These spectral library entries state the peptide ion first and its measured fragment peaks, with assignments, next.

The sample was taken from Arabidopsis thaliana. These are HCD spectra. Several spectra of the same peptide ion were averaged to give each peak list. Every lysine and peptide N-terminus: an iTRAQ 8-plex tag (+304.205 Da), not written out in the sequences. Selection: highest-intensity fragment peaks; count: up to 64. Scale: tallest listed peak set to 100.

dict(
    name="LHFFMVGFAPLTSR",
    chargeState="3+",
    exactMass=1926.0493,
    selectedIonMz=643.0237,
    ions=[
    (110.071,100,"immonium H"),
    (136.075,9),
    (141.102,6),
    (143.101,5),
    (158.093,6,"y1-NH3"),
    (175.119,13,"y1"),
    (177.102,6),
    (183.149,16,"internal-PL-CO"),
    (201.184,7),
    (203.120,5),
    (211.144,11,"internal-PL"),
    (264.183,8),
    (267.149,7),
    (278.180,79,"b2++"),
    (305.210,7,"whole tag"),
    (312.192,8,"internal-PLT"),
    (337.717,9),
    (346.172,6,"y3-NH3"),
    (351.714,28,"b3++"),
    (363.200,5,"y3"),
    (390.299,8,"a1"),
    (411.251,7),
    (418.294,84,"b1"),
    (425.247,9,"b4++"),
    (527.358,10,"a2"),
    (555.354,32,"b2"),
    (556.333,9),
    (573.336,13,"y5"),
    (848.463,14,"y8")
]
)
Est. probability: 99%